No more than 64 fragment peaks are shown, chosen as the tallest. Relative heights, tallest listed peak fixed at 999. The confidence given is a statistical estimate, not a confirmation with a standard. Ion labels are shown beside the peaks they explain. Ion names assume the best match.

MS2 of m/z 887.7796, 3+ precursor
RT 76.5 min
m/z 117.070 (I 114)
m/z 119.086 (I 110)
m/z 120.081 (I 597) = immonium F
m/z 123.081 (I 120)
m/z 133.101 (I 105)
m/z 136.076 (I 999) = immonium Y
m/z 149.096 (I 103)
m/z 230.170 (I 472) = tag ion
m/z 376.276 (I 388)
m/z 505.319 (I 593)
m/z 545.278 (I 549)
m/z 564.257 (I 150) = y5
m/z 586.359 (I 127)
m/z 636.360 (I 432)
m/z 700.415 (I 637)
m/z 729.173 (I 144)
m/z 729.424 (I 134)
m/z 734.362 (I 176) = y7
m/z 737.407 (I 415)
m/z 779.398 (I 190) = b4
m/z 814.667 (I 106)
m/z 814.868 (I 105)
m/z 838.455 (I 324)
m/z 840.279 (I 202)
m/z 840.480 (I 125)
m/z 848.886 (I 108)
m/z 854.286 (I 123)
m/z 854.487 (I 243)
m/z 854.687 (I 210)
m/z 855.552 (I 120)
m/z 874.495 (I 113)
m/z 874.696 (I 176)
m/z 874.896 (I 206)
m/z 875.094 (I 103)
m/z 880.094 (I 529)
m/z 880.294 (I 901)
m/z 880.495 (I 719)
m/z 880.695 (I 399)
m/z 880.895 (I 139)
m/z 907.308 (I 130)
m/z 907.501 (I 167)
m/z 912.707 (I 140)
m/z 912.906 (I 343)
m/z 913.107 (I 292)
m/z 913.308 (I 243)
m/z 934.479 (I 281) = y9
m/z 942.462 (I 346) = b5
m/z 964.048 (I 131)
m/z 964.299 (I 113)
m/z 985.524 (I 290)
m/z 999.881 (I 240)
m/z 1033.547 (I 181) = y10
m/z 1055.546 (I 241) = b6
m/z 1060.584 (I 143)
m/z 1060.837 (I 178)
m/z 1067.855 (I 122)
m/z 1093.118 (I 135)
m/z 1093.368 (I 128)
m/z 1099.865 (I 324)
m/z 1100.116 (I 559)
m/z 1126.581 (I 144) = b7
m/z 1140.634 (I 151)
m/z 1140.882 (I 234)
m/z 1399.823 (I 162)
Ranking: {"[+229.1629]-FIEC[+57.0215]YIAEQNMVSIAVGC[+57.0215]ATR": "good"}
Chemical formula: C112[13C]4H186N29[15N]O35S3
Monoisotopic mass: 2660.2964 Da
Precursor mass error: +7.7 ppm
Explained intensity: 22%
Bond coverage: 8 of 20
From protein: Transketolase (Tkt, P40142)
Precursor neutral mass: 2660.317 Da
Stretches of unproven order: F1-C4, E8-M11, S13-I14, A15-V16, G17-R21

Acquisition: Derived from Mus musculus. This study builds a tissue-resolved N-glycoproteome and proteome atlas of adult male and female C57BL/6N mice across 19 tissues to find sex-linked glycosylation differences. For each tissue, digests from five male and five female mice plus a pooled reference were TMT11plex-labelled, then analysed as HILIC-enriched glycopeptide and unenriched peptide fractions. Recorded for this sample: strain: C57BL/6N; material: small intestine; extract: glycopeptide enriched (ZIC-HILIC); sex: 5 male and 5 female mice plus pooled reference in one TMT set. Protease for the digest: trypsin. Acquired on Orbitrap Exploris 240 with HCD.